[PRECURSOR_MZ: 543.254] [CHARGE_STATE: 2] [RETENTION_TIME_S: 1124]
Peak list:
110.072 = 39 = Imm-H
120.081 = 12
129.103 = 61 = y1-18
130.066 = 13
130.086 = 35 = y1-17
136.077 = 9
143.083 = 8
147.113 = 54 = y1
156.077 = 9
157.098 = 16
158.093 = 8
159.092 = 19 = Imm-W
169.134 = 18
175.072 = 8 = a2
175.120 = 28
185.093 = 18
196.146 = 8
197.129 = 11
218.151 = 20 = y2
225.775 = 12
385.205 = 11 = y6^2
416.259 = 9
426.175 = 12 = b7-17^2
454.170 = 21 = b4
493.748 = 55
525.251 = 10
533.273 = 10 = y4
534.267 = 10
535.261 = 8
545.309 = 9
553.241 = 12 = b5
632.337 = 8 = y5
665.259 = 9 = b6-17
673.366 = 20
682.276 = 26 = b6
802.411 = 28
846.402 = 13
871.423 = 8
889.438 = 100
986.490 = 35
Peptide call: DSNHVEWAK
Certainty: 99%
PTMs: none
Monoisotopic mass: 1084.4938 Da
Intensity explained: 42%
Precursor neutral mass: 1084.493 Da
Order taken from the database: D1-N3

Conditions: Digestion protease: trypsin. For these spectra the fragmentation method was HCD.